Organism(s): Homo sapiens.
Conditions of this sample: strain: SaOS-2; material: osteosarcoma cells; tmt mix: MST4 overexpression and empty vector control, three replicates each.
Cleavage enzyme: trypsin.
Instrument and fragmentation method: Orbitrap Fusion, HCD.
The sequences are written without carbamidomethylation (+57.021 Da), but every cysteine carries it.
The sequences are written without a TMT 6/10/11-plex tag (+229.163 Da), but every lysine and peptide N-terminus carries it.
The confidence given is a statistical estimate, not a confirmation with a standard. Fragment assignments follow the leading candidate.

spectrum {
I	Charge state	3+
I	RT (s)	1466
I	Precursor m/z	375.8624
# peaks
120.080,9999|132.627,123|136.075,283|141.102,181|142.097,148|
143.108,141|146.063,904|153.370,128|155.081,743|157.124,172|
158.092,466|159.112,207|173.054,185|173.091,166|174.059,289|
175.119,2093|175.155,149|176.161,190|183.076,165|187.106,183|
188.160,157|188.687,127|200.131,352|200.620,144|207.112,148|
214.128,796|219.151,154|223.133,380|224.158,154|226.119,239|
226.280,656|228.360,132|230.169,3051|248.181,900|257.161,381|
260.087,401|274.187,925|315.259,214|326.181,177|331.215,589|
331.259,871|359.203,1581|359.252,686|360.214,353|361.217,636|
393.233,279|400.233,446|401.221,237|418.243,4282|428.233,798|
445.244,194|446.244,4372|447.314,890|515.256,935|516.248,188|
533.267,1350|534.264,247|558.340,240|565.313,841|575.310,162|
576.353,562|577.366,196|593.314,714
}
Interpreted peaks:
| m/z | ion |
|---|---|
| 175.119 | y1 |
| 274.187 | y2 |
| 361.217 | y3 |
| 418.243 | y4 |
| 533.267 | y5 |
| 446.244 | b2 |
| 593.314 | b3 |
| 158.092 | y1-NH3 |
| 257.161 | y2-NH3 |
| 400.233 | y4-H2O |
| 200.620 | y4-H2O 2+ |
| 515.256 | y5-H2O |
| 428.233 | b2-H2O |
| 331.215 | a1 |
| 565.313 | a3 |
| 159.112 | SV-CO internal |
| 173.054 | DG internal |
| 187.106 | SV internal |
| 260.087 | DGS internal |
| 120.080 | imm. F |
| 230.169 | tag ion |
Ranking: {"ESFDGSVR": "99%"}
Calculated mass: 1124.5665 Da
Error: -1.0 ppm
Matched intensity: 69%
Bonds covered: 6 of 7
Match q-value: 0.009
Protein: Nucleolin (NCL, P19338)
Residues: 590-597
Order taken from the database: E1-S2